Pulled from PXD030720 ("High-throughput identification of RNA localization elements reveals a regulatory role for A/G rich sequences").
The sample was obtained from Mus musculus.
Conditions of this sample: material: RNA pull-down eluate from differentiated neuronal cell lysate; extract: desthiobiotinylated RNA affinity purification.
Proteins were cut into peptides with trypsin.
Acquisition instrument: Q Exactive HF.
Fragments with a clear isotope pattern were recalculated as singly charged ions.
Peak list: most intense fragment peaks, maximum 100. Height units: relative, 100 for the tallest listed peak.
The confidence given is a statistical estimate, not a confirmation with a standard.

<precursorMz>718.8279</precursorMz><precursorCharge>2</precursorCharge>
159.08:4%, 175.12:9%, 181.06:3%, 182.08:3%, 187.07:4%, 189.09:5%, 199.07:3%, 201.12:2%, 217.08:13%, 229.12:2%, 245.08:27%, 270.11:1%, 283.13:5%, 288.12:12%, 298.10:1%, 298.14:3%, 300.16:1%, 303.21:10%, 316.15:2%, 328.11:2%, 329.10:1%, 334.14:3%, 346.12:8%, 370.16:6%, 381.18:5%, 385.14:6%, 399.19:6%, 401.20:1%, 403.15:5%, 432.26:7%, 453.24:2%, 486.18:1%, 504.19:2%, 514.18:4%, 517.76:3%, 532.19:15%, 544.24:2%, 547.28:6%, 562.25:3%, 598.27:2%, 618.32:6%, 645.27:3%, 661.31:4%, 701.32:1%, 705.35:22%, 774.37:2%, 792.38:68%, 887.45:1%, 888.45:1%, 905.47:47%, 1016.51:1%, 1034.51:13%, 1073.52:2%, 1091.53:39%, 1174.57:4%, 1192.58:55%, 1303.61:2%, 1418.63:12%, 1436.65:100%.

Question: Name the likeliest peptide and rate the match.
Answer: DETGELSSADEKR
Reliability: confident

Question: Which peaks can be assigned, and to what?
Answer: y1 (175.12) | y2 (303.21) | y3 (432.26) | y4 (547.28) | y5 (618.32) | y6 (705.35) | y7 (792.38) | y8 (905.47) | y8 2+ (453.24) | y9 (1034.51) | y9 2+ (517.76) | y10 (1091.53) | y11 (1192.58) | y12 2+ (661.31) | b2 (245.08) | b3 (346.12) | b4 (403.15) | b5 (532.19) | b6 (645.27) | y7-H2O (774.37) | y8-H2O (887.45) | y8-NH3 (888.45) | y9-H2O (1016.51) | y10-H2O (1073.52) | y11-H2O (1174.57) | y12-H2O (1303.61) | b3-H2O (328.11) | b4-H2O (385.14) | b5-H2O (514.18) | a2 (217.08) | a5 (504.19) | p (1436.65) | int. TG (159.08) | int. GE (187.07) | int. LS (201.12) | int. ETG-H2O (270.11) | int. ETG (288.12) | int. GEL (300.16) | int. TGEL (401.20)

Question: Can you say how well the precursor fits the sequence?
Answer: Computed m/z 718.8286, giving -1.0 ppm error.

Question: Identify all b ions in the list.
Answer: b2, b3, b4, b5 and b6.

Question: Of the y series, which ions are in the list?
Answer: y1, y2, y3, y4, y5, y6, y7, y8, y9, y10, y11 and y12.

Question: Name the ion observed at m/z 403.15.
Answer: Assignment for m/z 403.15: b4, i.e. the first 4 residues (DETG), charge 1+.